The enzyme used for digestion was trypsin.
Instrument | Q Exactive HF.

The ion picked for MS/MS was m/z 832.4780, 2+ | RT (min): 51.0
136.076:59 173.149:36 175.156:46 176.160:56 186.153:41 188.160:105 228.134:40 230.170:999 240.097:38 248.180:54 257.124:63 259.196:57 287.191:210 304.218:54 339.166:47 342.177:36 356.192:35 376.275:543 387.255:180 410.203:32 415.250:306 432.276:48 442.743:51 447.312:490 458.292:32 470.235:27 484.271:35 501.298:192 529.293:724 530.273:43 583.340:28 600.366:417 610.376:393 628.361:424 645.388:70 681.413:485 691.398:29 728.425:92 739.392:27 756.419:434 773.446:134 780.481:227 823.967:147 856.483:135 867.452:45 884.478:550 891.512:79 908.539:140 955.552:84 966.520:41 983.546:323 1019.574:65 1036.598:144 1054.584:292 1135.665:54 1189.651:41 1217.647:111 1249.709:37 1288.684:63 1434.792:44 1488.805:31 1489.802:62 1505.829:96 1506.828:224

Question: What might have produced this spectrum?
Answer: [+229.1629]-GQNVQQVAYAK[+229.1629] 99%

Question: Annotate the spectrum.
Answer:
136.08  Imm-Y
228.13  VQ internal
230.17  intact tag
257.12  QQ internal
259.20  a1
287.19  b1
342.18  QNV internal
356.19  VQQ internal
376.28  y1
387.26  a2
415.25  b2
447.31  y2
470.24  QNVQ internal
501.30  a3
529.29  b3
600.37  a4
610.38  y3
628.36  b4
681.41  y4
728.43  a5
739.39  b5-NH3
756.42  b5
780.48  y5
823.97  precursor-NH3++
856.48  a6
867.45  b6-NH3
884.48  b6
891.51  y6-NH3
908.54  y6
955.55  a7
966.52  b7-NH3
983.55  b7
1019.57  y7-NH3
1036.60  y7
1054.58  b8
1135.67  y8
1189.65  a9
1217.65  b9
1249.71  y9
1288.68  b10

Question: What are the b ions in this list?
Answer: b1, b2, b3, b4, b5, b6, b7, b8, b9 and b10.